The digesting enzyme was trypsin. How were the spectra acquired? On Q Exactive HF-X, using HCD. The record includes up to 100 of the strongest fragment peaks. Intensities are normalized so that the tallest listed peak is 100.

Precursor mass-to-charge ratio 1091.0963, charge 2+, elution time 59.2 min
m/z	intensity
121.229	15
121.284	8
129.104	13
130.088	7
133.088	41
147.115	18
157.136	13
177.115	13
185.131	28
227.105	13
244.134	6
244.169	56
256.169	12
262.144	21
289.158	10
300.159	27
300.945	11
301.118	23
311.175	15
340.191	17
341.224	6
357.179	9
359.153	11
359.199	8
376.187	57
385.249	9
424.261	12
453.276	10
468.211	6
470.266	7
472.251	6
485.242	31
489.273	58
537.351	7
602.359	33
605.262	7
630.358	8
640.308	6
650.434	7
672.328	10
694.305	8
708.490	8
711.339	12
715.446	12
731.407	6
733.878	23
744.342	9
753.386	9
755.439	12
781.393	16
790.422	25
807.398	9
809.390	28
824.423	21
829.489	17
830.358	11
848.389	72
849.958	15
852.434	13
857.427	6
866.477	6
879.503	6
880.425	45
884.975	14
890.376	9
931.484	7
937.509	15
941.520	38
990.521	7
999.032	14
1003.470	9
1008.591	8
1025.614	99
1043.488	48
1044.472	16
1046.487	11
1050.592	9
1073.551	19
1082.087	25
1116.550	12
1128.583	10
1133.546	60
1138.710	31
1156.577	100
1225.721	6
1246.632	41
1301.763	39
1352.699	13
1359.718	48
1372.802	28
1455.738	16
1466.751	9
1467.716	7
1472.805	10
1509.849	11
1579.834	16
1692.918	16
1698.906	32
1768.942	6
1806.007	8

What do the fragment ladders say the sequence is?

Precursor m/z 1091.0963 at 2+ works out to 2180.178 Da neutral mass.

y ions: C-terminus first, starting mass water plus a proton (19.018):
y1 147.115: +128.097 = K
y2 262.144: +115.029 = D
y3 376.187: +114.043 = N
y4 489.273: +113.086 = L/I
y5 602.359: +113.086 = L/I
y6 715.446: +113.087 = L/I
y7 829.489: +114.043 = N
y9 1025.614: +196.125 = a gap consistent with P + V
y10 1138.710: +113.096 = L/I
y11 1301.763: +163.053 = Y
y12 1372.802: +71.039 = A
y13 1509.849: +137.047 = H
y? 1768.942: +259.093 = a gap consistent with C + R, or M + Q
Mass difference, last y ion to MH+: 412.24 = an unread stretch

From a start of one proton (1.007), the b ions read from the N-terminal end:
b2 185.131: +184.124 = a gap consistent with A + L/I
b3 300.159: +115.028 = D
b5 470.266: +170.107 = a gap consistent with A + V, or G + L/I
b7 672.328: +202.062 = a gap consistent with A + M, or C + V, or D + S
b8 809.390: +137.062 = H
b9 880.425: +71.035 = A
b10 1043.488: +163.063 = Y
b11 1156.577: +113.089 = L/I
b13 1352.699: +196.122 = a gap consistent with P + V
b14 1466.751: +114.052 = N
b15 1579.834: +113.083 = L/I
b16 1692.918: +113.084 = L/I
b17 1806.007: +113.089 = L/I
Interval from the last b ion to the full peptide (MH+ less H2O): 357.17 = an unread stretch

Given the precursor mass, the b ion at 300.159 and the y ion at 1768.942 break bonds that are 113.09 apart: L/I
Given the precursor mass, the b ion at 470.266 and the y ion at 1768.942 break bonds that are 57.02 apart: G

Sequence with mass gaps: <gap 184.124>DLG<gap 202.062>HAYL<gap 196.122>NLLLNDK. Leu and Ile weigh the same, so both are written L.

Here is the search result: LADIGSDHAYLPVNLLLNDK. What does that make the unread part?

184.124: LA, 184.121 by calculation
202.062: SD, 202.059 by calculation
196.122: PV, 196.121 by calculation
Total: 2180.148 Da calculated, 2180.178 Da from the precursor.

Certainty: 99%
Identified fragments: 147.115 y1 +K | 262.144 y2 +D | 376.187 y3 +N | 489.273 y4 +L | 602.359 y5 +L | 715.446 y6 +L | 829.489 y7 +N | 1025.614 y9 +PV | 1138.710 y10 +L | 1301.763 y11 +Y | 1372.802 y12 +A | 1509.849 y13 +H | 755.439 y13^2 | 1768.942 y16 +GSD | 884.975 y16^2 | 941.520 y17^2 +I | 999.032 y18^2 +D | 185.131 b2 +LA | 300.159 b3 +D | 470.266 b5 +IG | 672.328 b7 +SD | 809.390 b8 +H | 880.425 b9 +A | 1043.488 b10 +Y | 1156.577 b11 +L | 1352.699 b13 +PV | 1466.751 b14 +N | 733.878 b14^2 | 1579.834 b15 +L | 790.422 b15^2 | 1692.918 b16 +L | 1806.007 b17 +L | 129.104 y1-18 | 130.088 y1-17 | 244.134 y2-18 | 472.251 y4-17 | 1008.591 y9-17 | 990.521 y18-17^2 | 157.136 a2 | 781.393 a8 | 852.434 a9 | 1128.583 a11 | 1082.087 precursor-18^2 | 311.175 internal PVN | 341.224 internal NLL | 357.179 internal ADIG | 424.261 internal LPVN | 650.434 internal PVNLLL
Apparently also in the isolation window: ALANDPEILISDEATSALDPK (2+), giving 244.169 y2 | 256.169 b3 | 359.199 y3 | 485.242 b5 | 630.358 y6 | 711.339 b7 | 731.407 y7 | 824.423 b8 | 931.484 y9 | 937.509 b9 | 1050.592 b10 | 1133.546 y11 | 1246.632 y12 | 1359.718 y13 | 1472.805 y14 | 1698.906 y16